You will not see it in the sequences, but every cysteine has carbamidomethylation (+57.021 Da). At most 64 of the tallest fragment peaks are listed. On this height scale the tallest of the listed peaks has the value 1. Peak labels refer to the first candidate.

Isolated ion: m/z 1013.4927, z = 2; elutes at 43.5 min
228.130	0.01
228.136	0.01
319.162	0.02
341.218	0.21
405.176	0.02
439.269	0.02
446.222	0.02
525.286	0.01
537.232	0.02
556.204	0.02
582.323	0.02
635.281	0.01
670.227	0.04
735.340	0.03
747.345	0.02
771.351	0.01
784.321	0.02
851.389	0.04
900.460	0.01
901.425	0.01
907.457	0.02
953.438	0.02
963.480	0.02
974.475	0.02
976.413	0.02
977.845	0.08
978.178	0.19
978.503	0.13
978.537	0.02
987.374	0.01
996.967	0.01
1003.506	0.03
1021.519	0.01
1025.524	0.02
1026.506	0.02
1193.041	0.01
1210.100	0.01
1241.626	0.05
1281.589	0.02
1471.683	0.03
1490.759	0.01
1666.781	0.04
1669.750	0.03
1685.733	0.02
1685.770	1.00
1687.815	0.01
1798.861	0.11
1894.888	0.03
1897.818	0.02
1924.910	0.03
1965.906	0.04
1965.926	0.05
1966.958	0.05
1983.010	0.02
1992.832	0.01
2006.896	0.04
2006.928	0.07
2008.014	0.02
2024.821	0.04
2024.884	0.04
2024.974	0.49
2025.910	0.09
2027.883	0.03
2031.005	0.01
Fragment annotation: 319.162 (y3 +DGK); 537.232 (y5 +SM); 851.389 (y9); 1281.589 (y13); 1685.770 (y17); 1798.861 (y18 +I); 228.136 (b2 +NL); 341.218 (b3 +I); 582.323 (b6 +PGS); 1894.888 (y19-NH3); 405.176 (int PGSY)
Ranking: {"NLIPGSYTEVTGGTVSMDGK": "75%"}
Precursor neutral mass: 2024.971 Da

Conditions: The biological source of the sample is Chryseobacterium nematophagum. Experimental condition: material: culture supernatant (secreted proteins); genotype: wild type; time: overnight culture; extract: TCA precipitation. Proteolysis: trypsin. The mass spectrometer was timsTOF HT.